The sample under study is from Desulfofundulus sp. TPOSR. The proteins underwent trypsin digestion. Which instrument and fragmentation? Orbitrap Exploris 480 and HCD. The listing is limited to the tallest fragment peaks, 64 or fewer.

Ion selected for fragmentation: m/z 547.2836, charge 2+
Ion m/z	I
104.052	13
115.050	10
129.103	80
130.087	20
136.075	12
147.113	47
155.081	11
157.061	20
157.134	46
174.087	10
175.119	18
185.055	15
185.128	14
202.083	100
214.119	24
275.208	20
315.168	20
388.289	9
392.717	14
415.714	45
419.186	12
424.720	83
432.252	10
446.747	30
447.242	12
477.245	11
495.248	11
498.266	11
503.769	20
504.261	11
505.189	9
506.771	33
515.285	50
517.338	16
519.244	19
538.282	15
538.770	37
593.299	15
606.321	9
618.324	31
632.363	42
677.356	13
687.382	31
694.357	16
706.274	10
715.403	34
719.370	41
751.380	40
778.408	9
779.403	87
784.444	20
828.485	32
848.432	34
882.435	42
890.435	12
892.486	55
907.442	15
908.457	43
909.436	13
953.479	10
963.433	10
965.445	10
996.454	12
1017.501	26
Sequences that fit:
* SNLM(+15.99)DELKK [near certain]
Modifications: oxidation on M4
Molecular formula: C45H80N12O17S
Precursor mass error: +3.8 ppm
Backbone bonds with an ion: 8 of 8
Protein match: Signal recognition particle receptor FtsY (ftsY, A0A1M6EKG7)
Protein positions: 199-207
Measured neutral mass: 1092.553 Da
Matched peaks:
y1	147.113
y2	275.208
y3	388.289
y4	517.338
y5	632.363
y6	779.403
y7	892.486
y7++	446.747
y8++	503.769
b2	202.083
b3	315.168
b6	706.274
y1-H2O	129.103
y1-NH3	130.087
y6-CH4SO	715.403
y7-CH4SO	828.485
y8-NH3++	495.248
b2-NH3	185.055
a2	174.087
parent-CH4SO++	515.285
parent-H2O++	538.282
parent-NH3++	538.770
imm(M)	104.052